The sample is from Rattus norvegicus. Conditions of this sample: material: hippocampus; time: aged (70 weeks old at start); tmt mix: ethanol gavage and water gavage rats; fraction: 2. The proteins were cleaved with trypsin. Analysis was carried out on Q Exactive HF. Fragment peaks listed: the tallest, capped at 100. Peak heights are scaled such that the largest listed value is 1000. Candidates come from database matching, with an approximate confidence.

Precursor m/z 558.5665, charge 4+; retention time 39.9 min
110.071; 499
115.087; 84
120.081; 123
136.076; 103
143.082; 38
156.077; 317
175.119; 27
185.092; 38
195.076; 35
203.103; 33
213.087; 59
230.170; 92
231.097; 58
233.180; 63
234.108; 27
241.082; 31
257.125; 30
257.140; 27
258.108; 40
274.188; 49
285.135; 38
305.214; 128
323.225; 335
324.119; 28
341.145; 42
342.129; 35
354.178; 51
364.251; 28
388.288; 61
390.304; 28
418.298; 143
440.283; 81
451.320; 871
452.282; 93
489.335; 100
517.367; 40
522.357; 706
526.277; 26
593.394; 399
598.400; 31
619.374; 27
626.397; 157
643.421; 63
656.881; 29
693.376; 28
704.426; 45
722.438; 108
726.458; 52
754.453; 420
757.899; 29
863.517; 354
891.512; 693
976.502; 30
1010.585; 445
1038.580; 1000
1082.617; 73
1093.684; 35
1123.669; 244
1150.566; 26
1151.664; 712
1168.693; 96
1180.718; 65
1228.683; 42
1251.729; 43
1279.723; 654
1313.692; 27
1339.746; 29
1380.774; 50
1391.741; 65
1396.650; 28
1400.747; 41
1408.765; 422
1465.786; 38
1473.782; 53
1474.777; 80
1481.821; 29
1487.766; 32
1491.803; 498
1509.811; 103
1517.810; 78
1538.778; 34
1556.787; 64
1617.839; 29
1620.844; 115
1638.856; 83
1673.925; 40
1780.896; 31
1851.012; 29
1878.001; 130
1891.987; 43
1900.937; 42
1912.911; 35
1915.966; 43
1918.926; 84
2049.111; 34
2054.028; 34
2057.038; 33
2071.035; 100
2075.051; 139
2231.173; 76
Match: [TMTpro]-IAHQHFIQETEAAK[TMTpro], probability 99%
Chemical formula: C88[13C]14H161N23[15N]4O28; Intensity explained: 73%; Neutral mass: 2230.237 Da
Labelled peaks: 1038.580: b6; 451.320: y1; 1151.664: b7; 522.357: y2; 891.512: b5; 1279.723: b8; 110.071: imm. H; 1491.803: b10-H2O; 1010.585: a6; 1408.765: b9; 754.453: b4; 593.394: y3; 863.517: a5; 1123.669: a7; 626.397: b3; 418.298: b1; 305.214: cleaved tag; 120.081: imm. F; 1620.844: b11-H2O; 722.438: y4; 1509.811: b10; 489.335: b2; 115.087: int(AA-CO); 1638.856: b11; 1391.741: b9-NH3; 213.087: int(ET-H2O); 231.097: int(ET); 726.458: a4; 1380.774: a9; 704.426: y4-H2O; 1251.729: a8; 258.108: int(QE); 285.135: int(HF); 143.082: int(AA); 203.103: int(ET-CO); 598.400: a3; 1481.821: a10; 390.304: a1; 257.140: int(HF-CO); 526.277: int(QHFI)